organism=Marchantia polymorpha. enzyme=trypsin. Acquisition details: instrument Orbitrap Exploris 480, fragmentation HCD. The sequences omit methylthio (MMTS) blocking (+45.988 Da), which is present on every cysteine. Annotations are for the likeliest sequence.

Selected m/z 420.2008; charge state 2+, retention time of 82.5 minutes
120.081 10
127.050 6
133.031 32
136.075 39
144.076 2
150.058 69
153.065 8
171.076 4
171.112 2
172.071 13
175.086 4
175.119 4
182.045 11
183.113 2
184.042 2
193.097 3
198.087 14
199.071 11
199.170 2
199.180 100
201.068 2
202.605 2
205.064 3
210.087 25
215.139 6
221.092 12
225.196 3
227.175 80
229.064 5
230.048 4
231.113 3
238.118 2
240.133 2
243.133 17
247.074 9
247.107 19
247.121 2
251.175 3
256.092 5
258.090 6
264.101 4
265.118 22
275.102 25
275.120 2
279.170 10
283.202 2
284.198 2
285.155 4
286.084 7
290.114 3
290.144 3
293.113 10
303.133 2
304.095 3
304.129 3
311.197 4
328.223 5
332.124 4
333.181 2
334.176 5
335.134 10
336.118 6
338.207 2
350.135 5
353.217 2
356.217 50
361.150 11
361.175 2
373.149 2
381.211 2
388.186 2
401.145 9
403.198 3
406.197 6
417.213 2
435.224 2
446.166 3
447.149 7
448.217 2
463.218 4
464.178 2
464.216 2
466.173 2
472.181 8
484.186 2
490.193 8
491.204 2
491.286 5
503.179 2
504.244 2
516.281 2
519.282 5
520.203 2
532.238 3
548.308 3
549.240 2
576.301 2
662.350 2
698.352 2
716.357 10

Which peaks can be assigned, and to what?
y1 +M = 150.058, y2 +N = 264.101, y4 +YG = 484.186, b2 +LL = 227.175, b3 +E = 356.217, b4 +Y = 519.282, b5 +G = 576.301, y2-NH3 = 247.074, y3-NH3 = 304.095, y4-H2O = 466.173, b3-H2O = 338.207, a2 = 199.180, a3 = 328.223, a4 = 491.286, a5 = 548.308, int GN-CO = 144.076, int GN = 172.071, int YG-CO = 193.097, int LE-CO = 215.139, int YG = 221.092, int LE = 243.133, int EY-CO = 265.118, int EY-H2O = 275.102, int EY = 293.113, int EYG-H2O = 332.124, int YGN = 335.134, int EYG = 350.135, int LEY-H2O = 388.186, int LEY = 406.197, int LEYG = 463.218, int EYGN = 464.178, imm Y = 136.075

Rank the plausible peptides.
LLEYGNM, 0.90

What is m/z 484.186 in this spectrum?
The peak at m/z 484.186 is y4: the last 4 residues (YGNM), charge 1+.